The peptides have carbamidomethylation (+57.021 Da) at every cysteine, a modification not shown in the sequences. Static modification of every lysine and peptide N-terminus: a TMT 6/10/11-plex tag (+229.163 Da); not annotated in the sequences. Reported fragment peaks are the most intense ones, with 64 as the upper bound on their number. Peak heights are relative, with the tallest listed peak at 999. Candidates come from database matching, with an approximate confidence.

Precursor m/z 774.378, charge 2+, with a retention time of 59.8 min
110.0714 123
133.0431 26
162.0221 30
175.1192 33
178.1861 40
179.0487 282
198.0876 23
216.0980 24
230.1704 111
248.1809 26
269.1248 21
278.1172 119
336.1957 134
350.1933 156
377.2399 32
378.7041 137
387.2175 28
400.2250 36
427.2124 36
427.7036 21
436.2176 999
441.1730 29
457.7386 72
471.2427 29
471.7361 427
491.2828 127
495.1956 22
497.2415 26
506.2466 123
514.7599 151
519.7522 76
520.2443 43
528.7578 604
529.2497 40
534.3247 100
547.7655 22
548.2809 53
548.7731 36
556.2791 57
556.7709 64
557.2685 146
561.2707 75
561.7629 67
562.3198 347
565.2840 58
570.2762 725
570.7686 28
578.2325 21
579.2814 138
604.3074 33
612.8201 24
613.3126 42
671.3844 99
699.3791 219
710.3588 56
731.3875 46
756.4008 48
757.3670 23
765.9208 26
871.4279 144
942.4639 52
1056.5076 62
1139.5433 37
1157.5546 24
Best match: FNAHGDANTIVC
Confidence: very high, 99%
Other possibilities: none close
Calculated mass: 1546.7401 Da; Intensity explained: 72%; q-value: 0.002; Protein match: Galectin-1 (LGALS1, P09382); Organism: Homo sapiens; Order not fixed by the main ion series: none
Peak assignments: [(110.0714, "imm(H)"), (133.0431, "imm(C(cam))"), (179.0487, "y(1)"), (198.0876, "internal NT-18"), (216.0980, "internal NT"), (230.1704, "cleaved tag"), (278.1172, "y(2)"), (377.2399, "b(1)"), (427.2124, "b(6)-18^2"), (427.7036, "b(6)-17^2"), (436.2176, "b(6)^2"), (471.7361, "b(7)^2"), (491.2828, "b(2)"), (519.7522, "b(8)-18^2"), (520.2443, "b(8)-17^2"), (528.7578, "b(8)^2"), (534.3247, "a(3)"), (562.3198, "b(3)"), (570.2762, "b(9)-18^2"), (570.7686, "b(9)-17^2"), (579.2814, "b(9)^2"), (671.3844, "a(4)"), (699.3791, "b(4)"), (756.4008, "b(5)"), (871.4279, "b(6)"), (942.4639, "b(7)"), (1056.5076, "b(8)"), (1139.5433, "b(9)-18"), (1157.5546, "b(9)")]

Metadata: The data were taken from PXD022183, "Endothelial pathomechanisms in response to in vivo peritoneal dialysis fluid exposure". Taxonomy: Homo sapiens. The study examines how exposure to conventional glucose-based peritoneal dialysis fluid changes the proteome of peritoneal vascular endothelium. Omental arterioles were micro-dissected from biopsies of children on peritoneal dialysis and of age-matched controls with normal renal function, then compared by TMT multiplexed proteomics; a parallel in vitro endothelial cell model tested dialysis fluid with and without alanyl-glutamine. Digestion was done with trypsin. MS/MS on Q Exactive, fragmentation by HCD.